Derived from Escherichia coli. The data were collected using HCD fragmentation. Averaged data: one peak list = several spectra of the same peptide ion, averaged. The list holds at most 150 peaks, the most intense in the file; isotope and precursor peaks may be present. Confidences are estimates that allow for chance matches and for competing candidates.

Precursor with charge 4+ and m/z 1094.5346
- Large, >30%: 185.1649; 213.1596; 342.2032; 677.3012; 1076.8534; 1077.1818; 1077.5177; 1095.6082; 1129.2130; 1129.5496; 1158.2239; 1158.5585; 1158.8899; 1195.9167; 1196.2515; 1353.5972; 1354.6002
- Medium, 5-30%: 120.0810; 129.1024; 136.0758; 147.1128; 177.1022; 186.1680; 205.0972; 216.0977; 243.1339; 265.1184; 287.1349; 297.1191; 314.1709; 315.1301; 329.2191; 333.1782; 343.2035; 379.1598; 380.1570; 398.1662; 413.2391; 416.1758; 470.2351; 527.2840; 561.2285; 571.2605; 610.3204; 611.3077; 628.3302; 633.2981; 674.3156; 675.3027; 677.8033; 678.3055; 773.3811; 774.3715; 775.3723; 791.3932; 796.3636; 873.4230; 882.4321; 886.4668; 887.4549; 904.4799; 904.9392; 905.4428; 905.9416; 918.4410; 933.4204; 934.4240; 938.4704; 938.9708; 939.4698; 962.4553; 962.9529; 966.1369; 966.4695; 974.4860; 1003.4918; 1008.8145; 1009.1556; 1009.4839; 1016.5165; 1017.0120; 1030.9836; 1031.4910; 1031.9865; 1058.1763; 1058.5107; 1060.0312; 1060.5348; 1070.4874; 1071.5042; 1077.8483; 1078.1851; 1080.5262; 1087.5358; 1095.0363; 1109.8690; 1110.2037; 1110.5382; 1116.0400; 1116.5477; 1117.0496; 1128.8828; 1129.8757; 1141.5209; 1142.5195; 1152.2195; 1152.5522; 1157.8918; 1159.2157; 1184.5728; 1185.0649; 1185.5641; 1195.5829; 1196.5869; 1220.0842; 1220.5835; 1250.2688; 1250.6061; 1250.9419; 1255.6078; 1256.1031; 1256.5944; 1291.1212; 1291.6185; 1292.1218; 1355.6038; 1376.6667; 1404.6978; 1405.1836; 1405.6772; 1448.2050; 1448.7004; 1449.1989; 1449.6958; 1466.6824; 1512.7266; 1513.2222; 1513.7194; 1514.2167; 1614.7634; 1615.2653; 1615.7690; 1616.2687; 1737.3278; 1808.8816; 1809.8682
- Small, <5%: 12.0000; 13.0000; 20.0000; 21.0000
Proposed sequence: VIEANTYLSGVGFESGGLAAAHAVHN[Deamidated]GLTAIPDAHHYYHGEK
Confidence in the match: very strong
Chemical formula: C196H288N54O61; Matched intensity: 83%
Peak annotations: Imm-F 120.0810; y1-H2O+ 129.1024; Imm-Y 136.0758; y1+ 147.1128; int. GF-CO 177.1022; a2+ 185.1649; a2+ 13C 186.1680; int. GF 205.0972; b2+ 213.1596; int. NT 216.0977; int. IE 243.1339; int. TY 265.1184; int. ANT 287.1349; int. EAN-H2O 297.1191; int. IEA 314.1709; int. EAN 315.1301; y3+ 333.1782; b3+ 342.2032; int. GLTA 343.2035; int. NTY 379.1598; b4+ 413.2391; int. EANT 416.1758; y4+ 470.2351; b5+ 527.2840; y9++ 571.2605; b6-H2O+ 610.3204; b6-NH3+ 611.3077; b6+ 628.3302; y5+ 633.2981; y11++ 677.3012; y11++ 13C 677.8033; y11++ 13C2 678.3055; b7-H2O+ 773.3811; b7-NH3+ 774.3715; b7-NH3+ 13C 775.3723; b7+ 791.3932; y6+ 796.3636; b8-H2O+ 886.4668; b8-NH3+ 887.4549; b8+ 904.4799; y16++ 904.9392; y16++ 13C 905.4428; y16++ 13C2 905.9416; y7+ 933.4204; y7+ 13C 934.4240; y17++ 962.4553; y17++ 13C 962.9529; b9-NH3+ 974.4860; y29+++ 1008.8145; y29+++ 13C 1009.1556; y29+++ 13C2 1009.4839; y18++ 1030.9836; b10-NH3+ 1031.4910; y8+ 1070.4874; y19-H2O++ 1071.5042; y31+++ 1076.8534; y31+++ 13C 1077.1818; y31+++ 13C2 1077.5177; y31+++ 13C3 1077.8483; y19++ 1080.5262; y32+++ 1109.8690; y32+++ 13C 1110.2037; y32+++ 13C2 1110.5382; y20++ 1116.0400; y20++ 13C 1116.5477; y20++ 13C2 1117.0496; y33+++ 1128.8828; y33+++ 13C 1129.2130; y33+++ 13C2 1129.5496; y33+++ 13C3 1129.8757; y9+ 1141.5209; y9+ 13C 1142.5195; y34+++ 1157.8918; y34+++ 13C 1158.2239; y34+++ 13C2 1158.5585; y34+++ 13C3 1158.8899; y21++ 1184.5728; y21++ 13C 1185.0649; y21++ 13C2 1185.5641; y35+++ 1195.5829; y35+++ 13C 1195.9167; y35+++ 13C2 1196.2515; y35+++ 13C3 1196.5869; y22++ 1220.0842; y22++ 13C 1220.5835; y23++ 1255.6078; y23++ 13C 1256.1031; y23++ 13C2 1256.5944; y24++ 1291.1212; y24++ 13C 1291.6185; y24++ 13C2 1292.1218; y11+ 1353.5972; y11+ 13C 1354.6002; y11+ 13C2 1355.6038; y27++ 1404.6978; y27++ 13C 1405.1836; y27++ 13C2 1405.6772; y28++ 1448.2050; y28++ 13C 1448.7004; y28++ 13C2 1449.1989; y28++ 13C3 1449.6958; y12+ 1466.6824; y29++ 1512.7266; y29++ 13C 1513.2222; y29++ 13C2 1513.7194; y29++ 13C3 1514.2167; y31++ 1614.7634; y31++ 13C 1615.2653; y31++ 13C2 1615.7690; y31++ 13C3 1616.2687; y16+ 1808.8816; y16+ 13C 1809.8682